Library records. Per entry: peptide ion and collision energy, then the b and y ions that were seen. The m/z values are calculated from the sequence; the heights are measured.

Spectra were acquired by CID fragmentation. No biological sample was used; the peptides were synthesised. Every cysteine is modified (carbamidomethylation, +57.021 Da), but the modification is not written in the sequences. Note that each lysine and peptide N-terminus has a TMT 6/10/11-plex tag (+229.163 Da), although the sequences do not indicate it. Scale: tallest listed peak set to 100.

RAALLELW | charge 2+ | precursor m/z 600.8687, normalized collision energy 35
205.097(12)[y1] 318.181(9)[y2] 321.218(3)[b4 2+] 377.760(7)[b5 2+] 386.271(3)[b1] 442.282(83)[b6 2+]
457.308(4)[b2] 498.824(100)[b7 2+] 528.346(28)[b3] 560.308(5)[y4] 641.430(4)[b4] 754.514(6)[b5]
883.556(27)[b6] 996.640(23)[b7]

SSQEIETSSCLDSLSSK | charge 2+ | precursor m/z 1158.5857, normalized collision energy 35
376.276(9)[y1] 404.234(2)[b2] 463.308(11)[y2] 532.293(10)[b3] 550.340(26)[y3] 661.335(46)[b4]
663.424(7)[y4] 750.456(94)[y5] 774.419(31)[b5] 865.483(17)[y6] 903.462(49)[b6] 978.567(10)[y7]
1004.510(25)[b7] 1091.542(16)[b8] 1138.598(22)[y8] 1178.574(6)[b9] 1225.630(26)[y9] 1312.662(31)[y10]
1338.604(8)[b10] 1413.709(52)[y11] 1451.689(10)[b11] 1542.752(38)[y12] 1566.715(100)[b12] 1653.748(7)[b13]
1655.836(25)[y13] 1766.832(14)[b14] 1784.879(11)[y14] 1853.864(6)[b15] 1912.937(2)[y15] 1940.896(5)[b16]

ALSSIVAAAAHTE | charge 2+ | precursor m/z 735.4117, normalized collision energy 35
249.108(2)[y2] 301.207(3)[b1] 386.167(18)[y3] 414.291(4)[b2] 457.204(7)[y4] 501.323(4)[b3]
528.241(8)[y5] 528.770(2)[y11 2+] 588.355(7)[b4] 599.278(8)[y6] 611.361(58)[b11 2+] 661.885(100)[b12 2+]
670.315(8)[y7] 701.440(20)[b5] 769.384(5)[y8] 800.508(26)[b6] 871.545(28)[b7] 882.468(1)[y9]
942.582(38)[b8] 969.500(2)[y10] 1013.619(53)[b9] 1056.532(4)[y11] 1084.656(83)[b10] 1169.616(3)[y12]

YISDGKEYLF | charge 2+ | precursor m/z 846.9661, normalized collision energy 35
393.234(12)[b1] 506.318(7)[b2] 561.832(2)[b6 2+] 593.350(3)[b3] 594.311(2)[y8 2+] 626.353(26)[b7 2+]
708.377(100)[b4] 764.427(49)[b9 2+] 765.398(33)[b5] 928.534(1)[y5] 985.556(27)[y6] 1100.583(2)[y7]
1187.615(5)[y8] 1300.699(3)[y9]